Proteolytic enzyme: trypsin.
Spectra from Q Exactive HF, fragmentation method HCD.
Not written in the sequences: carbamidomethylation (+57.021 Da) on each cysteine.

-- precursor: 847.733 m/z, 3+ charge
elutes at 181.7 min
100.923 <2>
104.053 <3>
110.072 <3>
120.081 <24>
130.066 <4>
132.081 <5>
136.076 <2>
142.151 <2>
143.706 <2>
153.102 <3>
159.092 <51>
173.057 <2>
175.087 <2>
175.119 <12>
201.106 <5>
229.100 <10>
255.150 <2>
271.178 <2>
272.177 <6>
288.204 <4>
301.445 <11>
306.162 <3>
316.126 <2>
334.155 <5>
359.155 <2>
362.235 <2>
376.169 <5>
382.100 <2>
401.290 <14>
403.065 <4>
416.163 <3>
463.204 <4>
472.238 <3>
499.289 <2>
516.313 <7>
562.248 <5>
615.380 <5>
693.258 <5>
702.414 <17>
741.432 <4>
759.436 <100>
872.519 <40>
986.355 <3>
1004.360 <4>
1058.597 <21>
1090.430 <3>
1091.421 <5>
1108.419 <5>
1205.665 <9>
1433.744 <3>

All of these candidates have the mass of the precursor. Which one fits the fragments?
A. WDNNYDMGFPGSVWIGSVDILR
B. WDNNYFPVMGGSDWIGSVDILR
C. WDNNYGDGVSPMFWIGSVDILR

Answer: C (WDNNYGDGVSPMFWIGSVDILR). Match counts for b and y ions: 11 for A, 11 for B and 13 for C.

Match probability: 0.99
Fragment annotation:
- y1, 175.119
- y2, 288.204
- y3, 401.290
- y4, 516.313
- y5, 615.380
- y6, 702.414
- y7, 759.436
- y8, 872.519
- y9, 1058.597
- y10, 1205.665
- y12, 1433.744
- b5, 693.258
- b10, 1108.419
- y2-17, 271.178
- y4-17, 499.289
- y7-18, 741.432
- b9-17, 1004.360
- b10-18, 1090.430
- internal GD, 173.057
- internal PM-28, 201.106
- internal PM, 229.100
- internal FW-28, 306.162
- internal FW, 334.155
- internal DGVS, 359.155
- internal PMF, 376.169
- internal SPMF, 463.204
- internal PMFW, 562.248
- immonium M, 104.053
- immonium F, 120.081
- immonium Y, 136.076
- immonium W, 159.092